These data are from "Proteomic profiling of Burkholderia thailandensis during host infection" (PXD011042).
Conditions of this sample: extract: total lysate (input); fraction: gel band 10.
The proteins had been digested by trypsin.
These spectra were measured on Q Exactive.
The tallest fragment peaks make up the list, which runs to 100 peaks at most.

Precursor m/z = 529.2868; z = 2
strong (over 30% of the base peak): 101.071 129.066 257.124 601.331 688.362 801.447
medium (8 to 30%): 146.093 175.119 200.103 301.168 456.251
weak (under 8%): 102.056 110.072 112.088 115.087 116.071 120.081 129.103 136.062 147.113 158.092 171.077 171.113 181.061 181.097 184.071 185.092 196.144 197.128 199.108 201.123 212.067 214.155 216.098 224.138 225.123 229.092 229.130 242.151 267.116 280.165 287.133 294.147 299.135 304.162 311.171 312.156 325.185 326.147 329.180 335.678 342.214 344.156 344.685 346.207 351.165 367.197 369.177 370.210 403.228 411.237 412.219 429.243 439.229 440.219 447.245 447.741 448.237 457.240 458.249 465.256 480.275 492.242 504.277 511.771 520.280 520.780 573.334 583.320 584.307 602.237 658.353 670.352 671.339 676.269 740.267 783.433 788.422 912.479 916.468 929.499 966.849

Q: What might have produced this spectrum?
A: GAQLSPTVER, firm, 99%

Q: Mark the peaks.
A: y1 +R (175.119) | y2 +E (304.162) | y3 +V (403.228) | y4 +T (504.277) | y5 +P (601.331) | y5²⁺ (301.168) | y6 +S (688.362) | y6²⁺ (344.685) | y7 +L (801.447) | y8 +Q (929.499) | y8²⁺ (465.256) | b2 +GA (129.066) | b3 +Q (257.124) | b4 +L (370.210) | b5 +S (457.240) | y1-NH3 (158.092) | y2-NH3 (287.133) | y5-H2O (583.320) | y5-NH3 (584.307) | y6-H2O (670.352) | y6-NH3 (671.339) | y6-H2O²⁺ (335.678) | y7-H2O (783.433) | y8-NH3 (912.479) | y8-H2O²⁺ (456.251) | b5-H2O (439.229) | a2 (101.071) | a3 (229.130) | a4 (342.214) | a5 (429.243) | precursor-H2O²⁺ (520.280) | int(PT-CO) (171.113) | int(PT-H2O) (181.097) | int(SP) (185.092) | int(PT) (199.108) | int(AQ) (200.103) | int(LS) (201.123) | int(QL-CO) (214.155) | int(QL) (242.151) | int(QLS-H2O) (311.171) | int(QLS) (329.180) | Imm-E (102.056) | Imm-R-NH3 (112.088) | precursor-H2O²⁺ M+1 (520.780)